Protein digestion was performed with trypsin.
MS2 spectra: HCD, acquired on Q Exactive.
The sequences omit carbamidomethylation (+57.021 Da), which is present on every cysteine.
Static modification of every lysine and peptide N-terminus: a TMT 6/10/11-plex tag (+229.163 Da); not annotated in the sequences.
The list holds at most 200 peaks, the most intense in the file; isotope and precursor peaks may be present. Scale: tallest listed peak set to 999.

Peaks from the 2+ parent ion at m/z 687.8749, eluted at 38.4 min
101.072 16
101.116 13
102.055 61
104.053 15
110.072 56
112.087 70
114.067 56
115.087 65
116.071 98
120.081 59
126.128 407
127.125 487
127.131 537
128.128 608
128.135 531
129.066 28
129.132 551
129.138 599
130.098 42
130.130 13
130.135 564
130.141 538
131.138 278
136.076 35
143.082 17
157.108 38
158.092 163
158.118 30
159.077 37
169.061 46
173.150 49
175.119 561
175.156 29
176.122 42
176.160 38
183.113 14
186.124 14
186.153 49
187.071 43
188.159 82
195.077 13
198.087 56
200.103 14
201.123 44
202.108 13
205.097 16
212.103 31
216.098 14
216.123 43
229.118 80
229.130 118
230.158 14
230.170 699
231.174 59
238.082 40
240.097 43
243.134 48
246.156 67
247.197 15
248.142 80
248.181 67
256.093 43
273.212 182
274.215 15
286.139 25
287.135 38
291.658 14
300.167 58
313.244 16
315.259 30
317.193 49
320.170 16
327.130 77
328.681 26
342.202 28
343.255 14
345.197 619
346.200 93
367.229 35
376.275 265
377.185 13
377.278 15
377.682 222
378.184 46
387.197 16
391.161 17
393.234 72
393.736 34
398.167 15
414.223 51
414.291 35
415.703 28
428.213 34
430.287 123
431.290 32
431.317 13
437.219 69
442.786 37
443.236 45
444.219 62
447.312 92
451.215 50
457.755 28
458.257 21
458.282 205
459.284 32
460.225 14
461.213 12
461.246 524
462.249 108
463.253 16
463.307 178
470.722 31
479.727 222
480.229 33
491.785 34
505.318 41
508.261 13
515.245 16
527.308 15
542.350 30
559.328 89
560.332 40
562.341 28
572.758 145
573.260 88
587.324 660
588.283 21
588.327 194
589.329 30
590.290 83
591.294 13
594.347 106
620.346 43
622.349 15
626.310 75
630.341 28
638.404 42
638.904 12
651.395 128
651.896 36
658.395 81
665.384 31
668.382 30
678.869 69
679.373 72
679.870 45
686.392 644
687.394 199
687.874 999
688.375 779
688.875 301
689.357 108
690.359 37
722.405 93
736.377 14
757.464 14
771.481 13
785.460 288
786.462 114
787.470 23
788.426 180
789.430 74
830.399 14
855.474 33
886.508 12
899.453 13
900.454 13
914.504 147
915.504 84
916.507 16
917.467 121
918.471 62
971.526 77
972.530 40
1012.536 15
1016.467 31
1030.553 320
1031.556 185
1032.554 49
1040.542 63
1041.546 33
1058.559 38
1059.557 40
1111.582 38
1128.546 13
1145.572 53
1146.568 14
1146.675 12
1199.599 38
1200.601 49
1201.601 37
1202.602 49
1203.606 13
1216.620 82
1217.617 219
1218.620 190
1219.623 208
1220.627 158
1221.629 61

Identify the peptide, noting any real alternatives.
DLEVVEGSAAR
Confidence in the match: 99%
Other possibilities: n/a

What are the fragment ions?
175.119 (y1 +R), 246.156 (y2 +A), 317.193 (y3 +A), 461.246 (y5 +GS), 590.290 (y6 +E), 788.426 (y8 +VV), 917.467 (y9 +E), 1030.553 (y10 +L), 345.197 (b1 +D), 458.282 (b2 +L), 587.324 (b3 +E), 785.460 (b5 +VV), 914.504 (b6 +E), 971.526 (b7 +G), 1058.559 (b8 +S), 157.108 (y1-H2O), 158.092 (y1-NH3), 229.130 (y2-NH3), 300.167 (y3-NH3), 387.197 (y4-NH3), 443.236 (y5-H2O), 444.219 (y5-NH3), 287.135 (y6-NH3^2), 899.453 (y9-H2O), 1012.536 (y10-H2O), 668.382 (b4-H2O), 1040.542 (b8-H2O), 1111.582 (b9-H2O), 430.287 (a2), 559.328 (a3), 757.464 (a5), 886.508 (a6), 678.869 (parent-H2O^2), 687.874 (parent^2), 115.087 (AA-CO internal), 143.082 (AA internal), 159.077 (SA internal), 169.061 (EG-H2O internal), 187.071 (EG internal), 198.087 (GSA-H2O internal), 201.123 (EV-CO internal), 216.098 (GSA internal), 229.118 (EV internal), 243.134 (LE internal), 286.139 (VEG internal), 342.202 (LEV internal), 102.055 (imm E), 112.087 (imm R-NH3), 230.170 (tag ion), 126.128 (tag reporter), 127.125 (tag reporter), 127.131 (tag reporter), 128.128 (tag reporter), 128.135 (tag reporter), 129.132 (tag reporter), 129.138 (tag reporter), 130.130 (tag reporter), 130.135 (tag reporter), 130.141 (tag reporter), 131.138 (tag reporter), 176.122 (y1+i), 231.174 (tag ion+i), 346.200 (b1+i), 431.290 (a2+i), 459.284 (b2+i), 462.249 (y5+i), 463.253 (y5+2i), 560.332 (a3+i), 588.327 (b3+i), 589.329 (b3+2i), 591.294 (y6+i), 679.373 (parent-H2O^2+i), 679.870 (parent-H2O^2+2i), 688.375 (parent^2+i), 688.875 (parent^2+2i), 786.462 (b5+i), 787.470 (b5+2i), 789.430 (y8+i), 900.454 (y9-H2O+i), 915.504 (b6+i), 916.507 (b6+2i), 918.471 (y9+i), 972.530 (b7+i), 1031.556 (y10+i), 1032.554 (y10+2i), 1041.546 (b8-H2O+i), 1059.557 (b8+i)

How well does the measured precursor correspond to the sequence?
Against the calculated m/z of 687.8750, the error is -0.1 ppm.